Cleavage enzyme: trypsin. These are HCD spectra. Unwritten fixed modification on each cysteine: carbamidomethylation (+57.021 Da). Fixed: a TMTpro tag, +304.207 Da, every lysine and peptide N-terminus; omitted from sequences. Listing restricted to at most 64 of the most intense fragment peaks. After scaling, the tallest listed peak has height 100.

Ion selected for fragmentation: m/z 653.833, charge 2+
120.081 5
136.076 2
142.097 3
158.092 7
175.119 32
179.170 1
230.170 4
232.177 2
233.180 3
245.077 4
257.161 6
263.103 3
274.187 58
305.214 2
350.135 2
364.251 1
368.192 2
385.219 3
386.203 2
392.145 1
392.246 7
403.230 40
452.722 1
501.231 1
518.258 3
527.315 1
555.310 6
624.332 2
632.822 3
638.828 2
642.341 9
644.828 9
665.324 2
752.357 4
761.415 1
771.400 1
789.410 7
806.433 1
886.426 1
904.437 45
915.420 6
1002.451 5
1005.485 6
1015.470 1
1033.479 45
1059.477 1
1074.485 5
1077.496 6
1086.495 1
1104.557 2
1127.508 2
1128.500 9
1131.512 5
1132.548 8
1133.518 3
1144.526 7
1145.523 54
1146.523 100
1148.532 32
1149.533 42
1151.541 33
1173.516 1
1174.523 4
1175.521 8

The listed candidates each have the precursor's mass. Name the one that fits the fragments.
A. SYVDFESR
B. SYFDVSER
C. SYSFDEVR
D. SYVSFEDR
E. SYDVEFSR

Which one? C, SYSFDEVR.

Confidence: 99%
Assignments: 120.081 [imm F], 136.076 [imm Y], 158.092 [y1-NH3], 175.119 [y1], 245.077 [int DE], 257.161 [y2-NH3], 263.103 [int FD], 274.187 [y2], 305.214 [intact tag], 350.135 [int SFD], 364.251 [a1], 385.219 [y3-H2O], 386.203 [y3-NH3], 392.145 [int FDE], 392.246 [b1], 403.230 [y3], 501.231 [y4-NH3], 518.258 [y4], 527.315 [a2], 555.310 [b2], 624.332 [b3-H2O], 642.341 [b3], 644.828 [prec-H2O++], 665.324 [y5], 752.357 [y6], 761.415 [a4], 771.400 [b4-H2O], 789.410 [b4], 886.426 [b5-H2O], 904.437 [b5], 915.420 [y7], 1005.485 [a6], 1015.470 [b6-H2O], 1033.479 [b6], 1104.557 [a7], 1132.548 [b7]